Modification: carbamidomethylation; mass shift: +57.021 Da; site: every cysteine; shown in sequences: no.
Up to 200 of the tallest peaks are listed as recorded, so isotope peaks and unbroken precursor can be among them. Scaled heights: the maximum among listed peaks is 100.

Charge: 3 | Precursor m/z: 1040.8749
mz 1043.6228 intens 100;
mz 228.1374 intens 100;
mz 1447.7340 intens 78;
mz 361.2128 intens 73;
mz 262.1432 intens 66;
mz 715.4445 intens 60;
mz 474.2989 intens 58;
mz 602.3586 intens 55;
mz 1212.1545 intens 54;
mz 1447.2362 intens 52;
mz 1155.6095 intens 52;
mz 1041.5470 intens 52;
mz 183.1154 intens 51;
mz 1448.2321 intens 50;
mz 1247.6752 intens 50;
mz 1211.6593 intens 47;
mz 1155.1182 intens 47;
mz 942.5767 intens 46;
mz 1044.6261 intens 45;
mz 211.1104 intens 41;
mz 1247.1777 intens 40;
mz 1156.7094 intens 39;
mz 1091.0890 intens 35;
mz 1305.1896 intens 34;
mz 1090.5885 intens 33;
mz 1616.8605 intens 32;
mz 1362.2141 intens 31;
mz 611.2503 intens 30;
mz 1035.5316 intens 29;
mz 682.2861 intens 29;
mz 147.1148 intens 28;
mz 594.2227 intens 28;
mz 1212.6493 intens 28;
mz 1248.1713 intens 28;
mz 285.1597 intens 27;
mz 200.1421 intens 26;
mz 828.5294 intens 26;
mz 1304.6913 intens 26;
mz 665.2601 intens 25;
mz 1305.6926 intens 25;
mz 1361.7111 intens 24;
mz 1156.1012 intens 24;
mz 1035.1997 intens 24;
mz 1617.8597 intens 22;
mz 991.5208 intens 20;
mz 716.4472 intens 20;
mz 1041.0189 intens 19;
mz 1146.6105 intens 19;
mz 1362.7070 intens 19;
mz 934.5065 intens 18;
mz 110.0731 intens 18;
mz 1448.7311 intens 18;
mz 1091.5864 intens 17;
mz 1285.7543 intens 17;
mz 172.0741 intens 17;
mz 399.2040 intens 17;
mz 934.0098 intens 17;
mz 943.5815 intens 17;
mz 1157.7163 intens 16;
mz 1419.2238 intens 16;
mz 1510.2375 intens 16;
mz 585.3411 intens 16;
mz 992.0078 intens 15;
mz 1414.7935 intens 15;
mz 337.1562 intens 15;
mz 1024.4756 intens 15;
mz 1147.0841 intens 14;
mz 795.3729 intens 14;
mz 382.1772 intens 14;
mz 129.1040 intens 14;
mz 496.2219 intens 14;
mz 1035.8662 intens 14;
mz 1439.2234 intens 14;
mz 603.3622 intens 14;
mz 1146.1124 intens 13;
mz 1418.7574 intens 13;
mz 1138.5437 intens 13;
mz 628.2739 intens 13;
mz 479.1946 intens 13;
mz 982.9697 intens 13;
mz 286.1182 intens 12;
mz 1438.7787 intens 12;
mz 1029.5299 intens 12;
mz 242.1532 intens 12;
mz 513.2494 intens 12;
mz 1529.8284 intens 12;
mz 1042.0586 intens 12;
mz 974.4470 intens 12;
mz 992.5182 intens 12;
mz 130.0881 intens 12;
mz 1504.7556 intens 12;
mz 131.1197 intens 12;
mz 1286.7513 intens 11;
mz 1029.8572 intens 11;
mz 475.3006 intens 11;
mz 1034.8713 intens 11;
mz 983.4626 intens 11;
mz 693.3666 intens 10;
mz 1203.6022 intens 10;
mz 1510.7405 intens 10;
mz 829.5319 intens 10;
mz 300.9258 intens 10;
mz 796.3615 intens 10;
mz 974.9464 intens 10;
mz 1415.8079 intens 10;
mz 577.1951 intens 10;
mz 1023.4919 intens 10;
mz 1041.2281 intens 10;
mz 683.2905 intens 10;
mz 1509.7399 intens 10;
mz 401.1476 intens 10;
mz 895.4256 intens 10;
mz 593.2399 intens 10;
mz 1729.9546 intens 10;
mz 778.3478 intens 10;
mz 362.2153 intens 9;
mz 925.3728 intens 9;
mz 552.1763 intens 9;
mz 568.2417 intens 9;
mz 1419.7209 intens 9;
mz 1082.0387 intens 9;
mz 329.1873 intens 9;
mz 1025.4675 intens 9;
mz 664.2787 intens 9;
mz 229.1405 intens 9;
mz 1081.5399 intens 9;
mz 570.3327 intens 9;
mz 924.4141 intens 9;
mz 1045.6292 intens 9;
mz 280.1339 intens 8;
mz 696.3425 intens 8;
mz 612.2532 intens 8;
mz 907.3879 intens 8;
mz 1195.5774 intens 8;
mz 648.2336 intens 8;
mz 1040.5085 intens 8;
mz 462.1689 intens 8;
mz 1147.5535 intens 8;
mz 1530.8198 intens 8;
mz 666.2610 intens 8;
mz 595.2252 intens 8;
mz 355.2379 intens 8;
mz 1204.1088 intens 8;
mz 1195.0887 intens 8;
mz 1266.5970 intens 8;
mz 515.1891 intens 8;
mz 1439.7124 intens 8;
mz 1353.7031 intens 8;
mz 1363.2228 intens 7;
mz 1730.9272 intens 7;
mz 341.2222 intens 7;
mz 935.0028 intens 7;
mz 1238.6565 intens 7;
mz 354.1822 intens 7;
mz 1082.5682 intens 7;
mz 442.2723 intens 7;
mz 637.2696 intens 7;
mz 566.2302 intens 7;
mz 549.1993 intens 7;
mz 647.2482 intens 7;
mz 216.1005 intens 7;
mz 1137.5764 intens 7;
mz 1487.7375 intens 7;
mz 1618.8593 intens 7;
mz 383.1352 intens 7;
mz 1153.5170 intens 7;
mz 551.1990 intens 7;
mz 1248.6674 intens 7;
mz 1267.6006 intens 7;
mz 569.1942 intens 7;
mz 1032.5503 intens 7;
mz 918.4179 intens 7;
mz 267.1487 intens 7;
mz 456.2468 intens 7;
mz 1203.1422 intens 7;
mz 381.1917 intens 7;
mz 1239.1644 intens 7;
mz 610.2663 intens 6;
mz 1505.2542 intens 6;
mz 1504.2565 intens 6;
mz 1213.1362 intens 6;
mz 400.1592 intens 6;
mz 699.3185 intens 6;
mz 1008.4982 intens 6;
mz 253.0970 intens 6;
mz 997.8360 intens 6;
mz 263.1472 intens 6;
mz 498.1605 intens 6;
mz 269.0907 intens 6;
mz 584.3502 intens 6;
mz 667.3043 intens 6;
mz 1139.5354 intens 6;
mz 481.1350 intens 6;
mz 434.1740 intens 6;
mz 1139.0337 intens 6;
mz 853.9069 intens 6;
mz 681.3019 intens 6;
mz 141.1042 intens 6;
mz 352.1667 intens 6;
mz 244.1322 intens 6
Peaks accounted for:
ion	m/z
y1 +K	147.11
y2 +D	262.14
y3 +V	361.21
y4 +I	474.30
y5 +Q	602.36
y6 +L	715.44
y7 +L	828.53
y8 +N	942.58
y9 +T	1043.62
y10 +I	1156.71
y11 +E	1285.75
y12 +E	1414.79
y13 +D	1529.83
y14 +S	1616.86
y15 +L	1729.95
y16++ +H	934.01
y17++ +D	991.52
y19++ +VV	1090.59
y20++ +E	1155.12
y21++ +L	1211.66
y22++ +A	1247.18
y23++ +D	1304.69
y24++ +N	1361.71
y26++ +GN	1447.24
y27++ +N	1504.26
b2 +LN	228.14
b3 +G	285.16
b4 +N	399.20
b5 +N	513.25
b6 +D	628.27
b7 +A	699.32
b13++	696.34
b16++ +LSD	853.91
b22++	1203.60
y1-H2O	129.10
y1-NH3	130.09
y2-H2O	244.13
y5-H2O	584.35
y18-NH3++	1032.55
y20-H2O++	1146.11
y21-NH3++	1203.14
y22-NH3++	1238.66
b2-NH3	211.11
b3-H2O	267.15
b4-H2O	381.19
b4-NH3	382.18
b5-NH3	496.22
b6-H2O	610.27
b6-NH3	611.25
b7-H2O	681.30
b7-NH3	682.29
b8-NH3	795.37
b9-NH3	924.41
b10-NH3	1023.49
b18-NH3++	974.45
b21-NH3++	1138.54
b22-NH3++	1195.09
a2	200.14
precursor-H2O+++	1034.87
precursor-NH3+++	1035.20
int. NG	172.07
int. TN	216.10
int. LQ	242.15
int. DH	253.10
int. NGN	286.12
int. ITN	329.19
int. NLL	341.22
int. VDH	352.17
int. LLQ	355.24
int. GNND	401.15
int. ITNL	442.27
imm. H	110.07
b2 isotope	229.14
y2 isotope	263.15
y3 isotope	362.22
y4 isotope	475.30
y5 isotope	603.36
b6-NH3 isotope	612.25
b7-NH3 isotope	683.29
y6 isotope	716.45
y7 isotope	829.53
y16++ isotope	934.51
y16++ 2nd isotope	935.00
y8 isotope	943.58
b18-NH3++ isotope	974.95
precursor-NH3+++ isotope	1035.53
precursor-NH3+++ 2nd isotope	1035.87
y9 isotope	1044.63
y9 2nd isotope	1045.63
y19++ isotope	1091.09
y19++ 2nd isotope	1091.59
y20-H2O++ isotope	1146.61
y10 isotope	1157.72
b22++ isotope	1204.11
y21++ isotope	1212.15
y21++ 2nd isotope	1212.65
y22-NH3++ isotope	1239.16
y22++ isotope	1247.68
y22++ 2nd isotope	1248.17
y22++ 3rd isotope	1248.67
y11 isotope	1286.75
y23++ isotope	1305.19
y23++ 2nd isotope	1305.69
y24++ isotope	1362.21
y24++ 2nd isotope	1362.71
y12 isotope	1415.81
y26++ isotope	1447.73
y26++ 2nd isotope	1448.23
y26++ 3rd isotope	1448.73
y27++ isotope	1504.76
y27++ 2nd isotope	1505.25
y13 isotope	1530.82
y14 isotope	1617.86
y14 2nd isotope	1618.86
Best match: LNGNNDALEVVDHLSDEEITNLLQIVDK (confidence 0.99)
PTMs: none | Elemental formula: C133H218N36O50 | Monoisotopic mass: 3119.5623 Da | Error: +13.0 ppm | Explained intensity: 72% | Backbone bonds with an ion: 26 of 27 | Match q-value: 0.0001 | From protein: YtxH domain-containing protein (RAK27_12110, A0AAW9JV24) | Position in protein: 50-77 | Organism: Carnobacterium maltaromaticum | Measured neutral mass: 3119.603 Da

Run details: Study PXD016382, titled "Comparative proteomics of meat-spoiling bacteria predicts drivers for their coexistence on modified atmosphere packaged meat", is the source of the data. Experimental condition: material: bacterial cells; medium: meat simulation medium; time: exponential growth phase. Enzyme used for proteolysis: trypsin. How were the spectra acquired? On Q Exactive HF-X, using HCD.